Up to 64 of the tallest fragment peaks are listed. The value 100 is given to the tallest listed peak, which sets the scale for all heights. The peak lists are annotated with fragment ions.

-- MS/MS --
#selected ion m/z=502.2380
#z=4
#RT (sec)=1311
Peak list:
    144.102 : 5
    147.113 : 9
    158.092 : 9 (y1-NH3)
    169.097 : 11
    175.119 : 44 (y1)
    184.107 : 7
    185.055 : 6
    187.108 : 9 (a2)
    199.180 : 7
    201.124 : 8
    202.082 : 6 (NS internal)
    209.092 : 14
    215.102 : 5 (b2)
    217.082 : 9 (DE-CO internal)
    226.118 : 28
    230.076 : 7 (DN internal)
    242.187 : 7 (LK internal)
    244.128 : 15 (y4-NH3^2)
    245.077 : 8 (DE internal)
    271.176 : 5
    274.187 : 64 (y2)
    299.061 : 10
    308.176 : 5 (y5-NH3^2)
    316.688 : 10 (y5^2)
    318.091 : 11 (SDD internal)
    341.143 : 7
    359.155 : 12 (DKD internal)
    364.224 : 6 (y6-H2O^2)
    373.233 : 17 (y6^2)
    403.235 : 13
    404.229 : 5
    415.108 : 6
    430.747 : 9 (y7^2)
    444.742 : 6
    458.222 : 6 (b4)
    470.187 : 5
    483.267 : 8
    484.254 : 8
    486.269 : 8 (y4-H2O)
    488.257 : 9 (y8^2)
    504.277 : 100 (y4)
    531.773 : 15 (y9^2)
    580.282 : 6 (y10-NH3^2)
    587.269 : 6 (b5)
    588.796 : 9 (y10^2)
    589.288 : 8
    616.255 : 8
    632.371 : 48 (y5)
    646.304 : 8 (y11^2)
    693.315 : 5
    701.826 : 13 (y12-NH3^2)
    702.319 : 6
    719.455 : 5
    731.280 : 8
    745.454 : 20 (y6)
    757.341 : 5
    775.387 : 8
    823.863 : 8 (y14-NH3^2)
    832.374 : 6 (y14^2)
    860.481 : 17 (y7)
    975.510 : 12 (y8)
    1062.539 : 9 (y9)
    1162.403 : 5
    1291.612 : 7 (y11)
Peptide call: VDKDEQDNSDDLKTEVR 99%
PTMs: none
Chemical formula: C80H132N24O36
Precursor mass error: -0.4 ppm
Protein match: Uncharacterized protein YGR237C (YGR237C, P50089)
Species: Saccharomyces cerevisiae
Neutral mass: 2004.923 Da

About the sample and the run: Sampled organism(s): Saccharomyces cerevisiae. Sample conditions: material: purified Dot1p protein (gel band). Protease for the digest: trypsin. The instrument was Q Exactive HF.